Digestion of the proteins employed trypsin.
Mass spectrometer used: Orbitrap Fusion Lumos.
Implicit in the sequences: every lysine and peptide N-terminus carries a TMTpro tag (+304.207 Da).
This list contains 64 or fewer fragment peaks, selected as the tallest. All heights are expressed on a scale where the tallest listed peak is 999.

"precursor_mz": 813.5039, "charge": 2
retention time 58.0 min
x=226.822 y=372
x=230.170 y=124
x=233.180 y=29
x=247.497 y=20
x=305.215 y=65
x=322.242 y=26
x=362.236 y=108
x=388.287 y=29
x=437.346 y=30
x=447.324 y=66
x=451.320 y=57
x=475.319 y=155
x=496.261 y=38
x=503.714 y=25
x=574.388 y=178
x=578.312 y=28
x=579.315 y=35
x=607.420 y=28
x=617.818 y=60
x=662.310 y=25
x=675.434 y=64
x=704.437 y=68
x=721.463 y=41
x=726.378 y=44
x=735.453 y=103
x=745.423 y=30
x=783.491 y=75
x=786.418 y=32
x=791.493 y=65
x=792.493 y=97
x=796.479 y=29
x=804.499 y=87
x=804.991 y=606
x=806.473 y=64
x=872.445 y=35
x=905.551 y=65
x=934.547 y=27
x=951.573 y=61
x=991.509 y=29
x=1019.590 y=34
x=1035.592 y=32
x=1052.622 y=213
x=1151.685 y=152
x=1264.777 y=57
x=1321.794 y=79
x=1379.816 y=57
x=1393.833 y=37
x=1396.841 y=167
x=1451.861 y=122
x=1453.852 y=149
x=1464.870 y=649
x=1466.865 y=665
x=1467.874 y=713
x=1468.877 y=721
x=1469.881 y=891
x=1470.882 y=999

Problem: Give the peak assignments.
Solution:
607.420  y2
721.463  y3
951.573  y5
1052.622  y6
1151.685  y7
1264.777  y8
362.236  b1
475.319  b2
574.388  b3
675.434  b4
806.473  b5
905.551  b6
1019.590  b7
704.437  y3-17
934.547  y5-17
1035.592  y6-17
447.324  a2
804.499  p-18(2+)
804.991  p-17(2+)
305.215  cleaved tag

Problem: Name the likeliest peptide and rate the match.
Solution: GLVTMVNKR (99%)

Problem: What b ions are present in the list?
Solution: b1, b2, b3, b4, b5, b6 and b7.

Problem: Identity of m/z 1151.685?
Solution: Assignment for m/z 1151.685: y7, i.e. the last 7 residues (VTMVNKR), charge 1+.

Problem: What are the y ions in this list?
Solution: y2, y3, y5, y6, y7 and y8.

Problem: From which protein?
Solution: Small ribosomal subunit protein uS15 (rpsO, Q6MMS3), residues 55 to 63.